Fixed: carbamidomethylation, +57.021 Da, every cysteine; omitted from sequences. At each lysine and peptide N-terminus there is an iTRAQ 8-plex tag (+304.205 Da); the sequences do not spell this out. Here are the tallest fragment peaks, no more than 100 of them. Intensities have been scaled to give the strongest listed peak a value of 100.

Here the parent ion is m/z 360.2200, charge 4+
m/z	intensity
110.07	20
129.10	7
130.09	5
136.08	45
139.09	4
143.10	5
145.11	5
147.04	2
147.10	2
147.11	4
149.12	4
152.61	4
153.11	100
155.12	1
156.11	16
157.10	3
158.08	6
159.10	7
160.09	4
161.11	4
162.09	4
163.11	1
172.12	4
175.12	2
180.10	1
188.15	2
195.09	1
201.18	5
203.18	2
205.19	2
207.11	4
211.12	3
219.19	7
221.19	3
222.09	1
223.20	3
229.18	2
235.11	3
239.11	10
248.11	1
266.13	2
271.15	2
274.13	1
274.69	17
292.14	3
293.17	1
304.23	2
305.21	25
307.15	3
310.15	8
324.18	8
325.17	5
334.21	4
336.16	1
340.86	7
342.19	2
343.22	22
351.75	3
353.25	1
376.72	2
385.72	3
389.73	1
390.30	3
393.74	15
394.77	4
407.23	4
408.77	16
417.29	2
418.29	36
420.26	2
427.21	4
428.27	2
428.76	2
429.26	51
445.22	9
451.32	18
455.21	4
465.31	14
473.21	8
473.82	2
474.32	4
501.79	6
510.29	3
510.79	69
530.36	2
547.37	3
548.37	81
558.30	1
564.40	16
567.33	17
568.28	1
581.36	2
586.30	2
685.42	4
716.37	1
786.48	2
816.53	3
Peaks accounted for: H immonium = 110.07, Y immonium = 136.08, internal YA-CO = 207.11, internal TH-CO = 211.12, internal YA = 235.11, internal TH = 239.11, y2++ = 274.69, internal ATH-H2O = 292.14, whole tag = 305.21, internal ATH = 310.15, y6+++ = 340.86, y3++ = 343.22, a1 = 390.30, y4++ = 393.74, b1 = 418.29, y5-H2O++ = 420.26, y5++ = 429.26, y1 = 451.32, internal YATH = 473.21, y6-H2O++ = 501.79, y6++ = 510.79, y2-H2O = 530.36, y2 = 548.37, b2 = 581.36, y3 = 685.42
Top candidate: LYATHPK
Confidence in the match: 99%
Elemental formula: C53[13C]14H108N16[15N]2O16
Monoisotopic mass: 1436.8601 Da
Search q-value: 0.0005
Taxon: Phaeodactylum tricornutum

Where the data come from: Sample: Phaeodactylum tricornutum. Sample conditions: material: cells. The digestion used trypsin. Data acquired on LTQ Orbitrap Velos.